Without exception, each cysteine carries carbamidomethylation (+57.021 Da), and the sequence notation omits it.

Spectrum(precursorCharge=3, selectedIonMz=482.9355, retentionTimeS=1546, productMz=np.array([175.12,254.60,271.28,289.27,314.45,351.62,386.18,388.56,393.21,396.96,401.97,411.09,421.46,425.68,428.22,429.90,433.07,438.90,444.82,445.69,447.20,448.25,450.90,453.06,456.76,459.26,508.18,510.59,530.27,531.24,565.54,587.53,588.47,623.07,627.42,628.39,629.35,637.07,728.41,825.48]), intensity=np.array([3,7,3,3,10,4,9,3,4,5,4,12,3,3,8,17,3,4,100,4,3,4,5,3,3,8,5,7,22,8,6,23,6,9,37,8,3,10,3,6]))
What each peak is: 175.12 -> y1+ +R | 530.27 -> y5+ | 627.42 -> y6+ +P | 314.45 -> y6++ | 728.41 -> y7+ +T | 825.48 -> y8+ +P | 444.82 -> y12+++ | 428.22 -> b3+ +DRR | 587.53 -> b11++ | 637.07 -> b12++ +V | 411.09 -> b7++ or b3-NH3+ | 531.24 -> y5+ isotope | 628.39 -> y6+ isotope
Putative peptide: DRRPPPTPAANVR
Confidence: 0.99
Modified residues: none
Molecular formula: C61H103N23O18
Error: -0.3 ppm
Bonds covered: 8 of 12
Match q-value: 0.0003
Source protein: Trans-sialidase (TCDM_03085, V5DL56)
Measured neutral mass: 1445.785 Da
Residues whose order the peaks leave open: A9-N11

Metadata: Sampled organism(s): Trypanosoma cruzi Dm28c. Enzyme: trypsin. Data acquired on LTQ Orbitrap XL ETD. The fragment scans are low resolution (about ±0.5 m/z).